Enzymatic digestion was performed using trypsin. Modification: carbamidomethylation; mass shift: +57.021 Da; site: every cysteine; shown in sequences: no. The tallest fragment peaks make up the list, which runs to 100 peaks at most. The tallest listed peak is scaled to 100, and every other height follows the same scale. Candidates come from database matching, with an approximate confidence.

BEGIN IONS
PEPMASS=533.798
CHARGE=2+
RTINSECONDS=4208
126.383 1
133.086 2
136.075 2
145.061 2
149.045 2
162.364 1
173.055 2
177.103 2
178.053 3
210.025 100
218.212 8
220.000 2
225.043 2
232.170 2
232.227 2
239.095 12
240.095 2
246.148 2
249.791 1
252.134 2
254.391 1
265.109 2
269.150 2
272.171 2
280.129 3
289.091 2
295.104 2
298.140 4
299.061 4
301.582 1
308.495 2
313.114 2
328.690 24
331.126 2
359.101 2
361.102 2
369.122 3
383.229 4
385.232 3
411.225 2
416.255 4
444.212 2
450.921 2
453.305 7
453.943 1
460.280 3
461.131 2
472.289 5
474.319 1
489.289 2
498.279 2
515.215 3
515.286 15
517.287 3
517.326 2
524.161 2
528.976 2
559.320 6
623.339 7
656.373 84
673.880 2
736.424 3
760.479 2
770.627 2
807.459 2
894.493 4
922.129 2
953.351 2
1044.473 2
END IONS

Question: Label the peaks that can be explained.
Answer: 272.171 = y2 | 280.129 = b3-H2O | 298.140 = b3 | 328.690 = y6²⁺ | 383.229 = a4 | 385.232 = y7²⁺ | 411.225 = b4 | 472.289 = y4 | 559.320 = y5 | 656.373 = y6

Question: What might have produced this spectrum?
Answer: (pyro)-QSVLPSSLPR [99%]

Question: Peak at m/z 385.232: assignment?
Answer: m/z 385.232 is identified as y7²⁺, representing the last 7 residues (LPSSLPR), charge 2+.